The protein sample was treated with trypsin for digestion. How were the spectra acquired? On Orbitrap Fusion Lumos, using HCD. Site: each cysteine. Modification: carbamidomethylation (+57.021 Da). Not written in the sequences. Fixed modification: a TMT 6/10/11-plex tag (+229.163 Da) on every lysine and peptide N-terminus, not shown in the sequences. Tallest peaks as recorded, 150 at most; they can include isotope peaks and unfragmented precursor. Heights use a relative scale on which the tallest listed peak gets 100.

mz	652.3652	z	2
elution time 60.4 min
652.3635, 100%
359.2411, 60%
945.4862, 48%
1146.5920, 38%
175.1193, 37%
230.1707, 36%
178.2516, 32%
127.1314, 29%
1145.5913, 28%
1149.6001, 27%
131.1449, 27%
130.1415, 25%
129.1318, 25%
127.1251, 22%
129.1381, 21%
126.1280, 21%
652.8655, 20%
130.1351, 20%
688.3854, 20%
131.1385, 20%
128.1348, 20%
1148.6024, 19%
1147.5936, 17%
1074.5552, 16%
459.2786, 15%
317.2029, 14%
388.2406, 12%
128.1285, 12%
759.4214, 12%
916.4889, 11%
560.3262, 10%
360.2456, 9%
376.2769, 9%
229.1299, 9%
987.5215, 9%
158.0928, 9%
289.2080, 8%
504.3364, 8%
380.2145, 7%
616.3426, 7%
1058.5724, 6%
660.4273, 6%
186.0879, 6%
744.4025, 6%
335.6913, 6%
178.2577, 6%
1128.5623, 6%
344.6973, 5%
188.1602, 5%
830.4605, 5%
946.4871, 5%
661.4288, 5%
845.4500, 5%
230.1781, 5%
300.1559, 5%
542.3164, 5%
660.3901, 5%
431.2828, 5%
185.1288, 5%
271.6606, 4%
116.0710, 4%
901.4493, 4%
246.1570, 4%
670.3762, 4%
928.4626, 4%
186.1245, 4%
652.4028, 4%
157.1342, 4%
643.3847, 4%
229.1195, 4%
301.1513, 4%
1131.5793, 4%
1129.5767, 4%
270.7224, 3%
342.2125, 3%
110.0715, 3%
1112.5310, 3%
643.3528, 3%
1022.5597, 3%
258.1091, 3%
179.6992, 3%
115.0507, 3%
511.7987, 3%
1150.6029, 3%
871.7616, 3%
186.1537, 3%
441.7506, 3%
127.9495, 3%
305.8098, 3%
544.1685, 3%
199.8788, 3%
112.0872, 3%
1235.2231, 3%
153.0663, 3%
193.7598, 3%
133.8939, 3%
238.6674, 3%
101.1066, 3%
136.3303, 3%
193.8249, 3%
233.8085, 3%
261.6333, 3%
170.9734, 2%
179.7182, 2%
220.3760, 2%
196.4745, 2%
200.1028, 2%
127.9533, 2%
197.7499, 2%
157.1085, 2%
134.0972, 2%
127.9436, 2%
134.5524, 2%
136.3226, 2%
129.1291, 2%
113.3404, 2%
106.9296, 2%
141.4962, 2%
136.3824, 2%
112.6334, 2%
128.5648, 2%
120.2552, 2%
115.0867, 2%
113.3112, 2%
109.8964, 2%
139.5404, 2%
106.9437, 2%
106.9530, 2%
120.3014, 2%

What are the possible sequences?
1. SAATQAADLAR: 99%

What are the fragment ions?
parent^2+ at 652.3635, y3 at 359.2411, b8 at 945.4862, y1 at 175.1193, whole tag at 230.1707, reporter ion at 127.1314, reporter ion at 131.1449, reporter ion at 130.1415, reporter ion at 129.1318, reporter ion at 127.1251, reporter ion at 129.1381, reporter ion at 126.1280, parent^2+ isotope at 652.8655, reporter ion at 130.1351, b5 at 688.3854, reporter ion at 131.1385, reporter ion at 128.1348, b3 at 459.2786, b1 at 317.2029, b2 at 388.2406, reporter ion at 128.1285, b6 at 759.4214, y9 at 916.4889, b4 at 560.3262, y3 isotope at 360.2456, y2-17 at 229.1299, y10 at 987.5215, y1-17 at 158.0928, a1 at 289.2080, y6 at 616.3426, b9 at 1058.5724, y7 at 744.4025, b7 at 830.4605, b8 isotope at 946.4871, y8 at 845.4500, int ADL at 300.1559, b4-18 at 542.3164, a5 at 660.3901, a3 at 431.2828, int LA at 185.1288, y2 at 246.1570, b5-18 at 670.3762, b8-17 at 928.4626, int LA-28 at 157.1342, int DL at 229.1195, int ATQ at 301.1513, y3-17 at 342.2125, parent-18^2+ at 643.3528, int AAD at 258.1091, Imm-R-17 at 112.0872, int QA at 200.1028, y1-18 at 157.1085, reporter ion at 129.1291

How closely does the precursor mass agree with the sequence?
Error +4.9 ppm vs. calculated m/z 652.3620.

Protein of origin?
Flagellar biosynthesis protein FlhF (Dhaf_4133, B8FTQ0), residues 332 to 342.